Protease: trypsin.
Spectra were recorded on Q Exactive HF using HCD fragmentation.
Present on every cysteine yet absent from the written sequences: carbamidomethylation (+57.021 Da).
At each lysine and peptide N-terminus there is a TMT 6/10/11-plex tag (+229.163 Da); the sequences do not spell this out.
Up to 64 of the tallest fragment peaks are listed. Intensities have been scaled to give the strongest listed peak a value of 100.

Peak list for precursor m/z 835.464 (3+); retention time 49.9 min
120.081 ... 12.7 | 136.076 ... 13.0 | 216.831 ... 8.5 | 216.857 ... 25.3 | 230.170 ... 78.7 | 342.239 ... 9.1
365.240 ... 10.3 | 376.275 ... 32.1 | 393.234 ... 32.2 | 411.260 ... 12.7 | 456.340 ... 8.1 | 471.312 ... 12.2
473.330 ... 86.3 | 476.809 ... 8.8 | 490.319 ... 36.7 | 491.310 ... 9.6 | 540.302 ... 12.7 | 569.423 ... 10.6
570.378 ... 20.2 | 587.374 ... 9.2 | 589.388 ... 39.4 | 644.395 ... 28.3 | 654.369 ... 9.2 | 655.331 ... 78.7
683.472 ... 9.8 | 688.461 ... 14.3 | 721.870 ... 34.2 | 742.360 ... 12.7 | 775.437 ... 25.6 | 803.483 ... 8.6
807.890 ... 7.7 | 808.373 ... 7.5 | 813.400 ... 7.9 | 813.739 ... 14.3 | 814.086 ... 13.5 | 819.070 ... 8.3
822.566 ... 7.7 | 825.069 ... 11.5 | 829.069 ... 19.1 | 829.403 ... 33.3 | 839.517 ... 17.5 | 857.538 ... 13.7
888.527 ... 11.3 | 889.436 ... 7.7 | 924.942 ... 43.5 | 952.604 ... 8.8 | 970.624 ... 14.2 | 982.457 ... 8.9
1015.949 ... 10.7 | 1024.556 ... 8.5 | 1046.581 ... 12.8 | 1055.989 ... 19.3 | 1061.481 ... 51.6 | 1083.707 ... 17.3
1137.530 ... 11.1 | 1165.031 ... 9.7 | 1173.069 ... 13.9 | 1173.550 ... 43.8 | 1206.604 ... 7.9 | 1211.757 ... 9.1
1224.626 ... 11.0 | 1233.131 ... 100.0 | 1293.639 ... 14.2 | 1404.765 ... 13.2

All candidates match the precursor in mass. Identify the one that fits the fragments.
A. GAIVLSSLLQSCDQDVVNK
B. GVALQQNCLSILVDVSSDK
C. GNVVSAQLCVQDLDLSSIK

GAIVLSSLLQSCDQDVVNK (A). Matched b and y ions stand at 15 for A, 4 for B and 1 for C.

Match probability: 99%
What each peak is: 230.170 = tag ion, 376.275 = y1+, 393.234 = y5-H2O++, 471.312 = b3+, 490.319 = y2+, 570.378 = b4+, 589.388 = y3+, 683.472 = b5+, 688.461 = y4+, 803.483 = y5+, 839.517 = b7-H2O+, 857.538 = b7+, 952.604 = b8-H2O+, 970.624 = b8+, 1046.581 = y7+, 1083.707 = b9+, 1206.604 = y8+, 1211.757 = b10+, 1293.639 = y9+